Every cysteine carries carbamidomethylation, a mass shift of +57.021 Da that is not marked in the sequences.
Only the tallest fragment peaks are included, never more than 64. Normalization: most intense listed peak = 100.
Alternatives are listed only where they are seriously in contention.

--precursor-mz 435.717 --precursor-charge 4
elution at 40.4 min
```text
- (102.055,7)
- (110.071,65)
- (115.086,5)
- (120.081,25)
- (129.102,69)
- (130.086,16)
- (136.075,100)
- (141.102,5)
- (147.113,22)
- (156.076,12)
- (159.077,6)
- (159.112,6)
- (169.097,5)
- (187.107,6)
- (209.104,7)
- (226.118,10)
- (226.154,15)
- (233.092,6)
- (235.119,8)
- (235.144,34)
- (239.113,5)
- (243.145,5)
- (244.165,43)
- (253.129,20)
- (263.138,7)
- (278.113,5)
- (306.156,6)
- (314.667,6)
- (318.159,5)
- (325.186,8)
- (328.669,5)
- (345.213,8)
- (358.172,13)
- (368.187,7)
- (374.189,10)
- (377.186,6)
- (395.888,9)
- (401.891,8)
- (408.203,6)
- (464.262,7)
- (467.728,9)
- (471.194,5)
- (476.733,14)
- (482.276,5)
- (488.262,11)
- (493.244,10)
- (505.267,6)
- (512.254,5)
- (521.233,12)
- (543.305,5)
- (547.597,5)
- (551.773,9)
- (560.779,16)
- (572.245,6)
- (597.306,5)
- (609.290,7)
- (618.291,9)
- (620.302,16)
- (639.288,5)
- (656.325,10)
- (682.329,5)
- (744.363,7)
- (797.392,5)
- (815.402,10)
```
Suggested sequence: VYNKDPAHAFN(+0.98)HTPK (prob. 98%)
Mods: deamidation on N11; Monoisotopic mass: 1738.8427 Da; Cleavages seen: 13 of 14; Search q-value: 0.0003
What each peak is: 110.071 imm H, 120.081 imm F, 129.102 y_1-H2O+, 130.086 y_1-NH3+, 136.075 imm Y, 141.102 internal PA-CO, 147.113 y_1+, 169.097 internal PA, 209.104 internal AH, 226.154 y_2-H2O+, 235.144 a_2+, 239.113 internal HT, 243.145 internal NK, 244.165 y_2+, 263.138 b_2+, 278.113 internal YN, 306.156 internal PAH, 318.159 y_8+++, 345.213 y_3+, 358.172 internal NKD, 374.189 y_10+++, 377.186 b_3+, 408.203 y_7++, 464.262 y_4-H2O+, 467.728 y_8-H2O++, 471.194 internal HAFN(+0.98), 476.733 y_8++, 482.276 y_4+, 493.244 y_13+++, 512.254 y_9++, 521.233 internal YNKD, 547.597 y_14+++, 551.773 y_10-H2O++, 560.779 y_10++, 609.290 y_11-H2O++, 618.291 y_11++, 620.302 b_5+, 639.288 internal PAHAFN(+0.98), 744.363 y_6+, 797.392 y_7-H2O+, 815.402 y_7+

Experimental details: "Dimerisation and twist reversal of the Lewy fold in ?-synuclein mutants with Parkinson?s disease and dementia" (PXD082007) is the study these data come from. Species: Homo sapiens. Sample conditions: material: brain; extract: sarkosyl-insoluble fraction; method: label-free LC-MS/MS, Q Exactive Plus. Digestion was done with trypsin. The method of fragmentation was HCD.